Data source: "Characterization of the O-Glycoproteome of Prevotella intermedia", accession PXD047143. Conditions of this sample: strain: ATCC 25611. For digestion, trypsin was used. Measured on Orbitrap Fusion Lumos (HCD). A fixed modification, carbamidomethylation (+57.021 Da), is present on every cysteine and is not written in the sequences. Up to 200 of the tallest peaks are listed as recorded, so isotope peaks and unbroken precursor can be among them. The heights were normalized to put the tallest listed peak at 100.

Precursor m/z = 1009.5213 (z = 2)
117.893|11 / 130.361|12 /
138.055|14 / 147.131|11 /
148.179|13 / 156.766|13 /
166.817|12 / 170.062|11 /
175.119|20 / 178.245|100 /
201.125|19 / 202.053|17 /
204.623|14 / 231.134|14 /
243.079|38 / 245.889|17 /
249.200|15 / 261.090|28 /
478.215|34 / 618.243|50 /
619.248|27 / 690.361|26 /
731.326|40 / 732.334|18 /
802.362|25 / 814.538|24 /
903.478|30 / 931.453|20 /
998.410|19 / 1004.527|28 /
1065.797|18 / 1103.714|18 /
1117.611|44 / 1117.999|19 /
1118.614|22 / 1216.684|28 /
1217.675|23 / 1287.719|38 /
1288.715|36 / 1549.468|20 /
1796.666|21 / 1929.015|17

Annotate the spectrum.
478.22 y4, 690.36 y6, 903.48 y9, 1004.53 y10, 1117.61 y11, 1216.68 y12, 1287.72 y13, 261.09 b2, 618.24 b5, 731.33 b6, 802.36 b7, 243.08 b2-H2O, 201.13 int. IS, 619.25 b5 M+1, 732.33 b6 M+1, 1118.61 y11 M+1, 1288.72 y13 M+1

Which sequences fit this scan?
1. [Acetyl]-AM[Oxidation]LEDIAVLTGGVVISEDK: high

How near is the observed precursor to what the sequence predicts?
The calculated value is m/z 1009.5217, and the resulting error is -0.4 ppm.

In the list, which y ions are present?
y4, y6, y9, y10, y11, y12 and y13.

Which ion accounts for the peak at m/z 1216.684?
The ion y12 accounts for m/z 1216.684: the last 12 residues (VLTGGVVISEDK), charge 1+.

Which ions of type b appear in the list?
b2, b5, b6 and b7.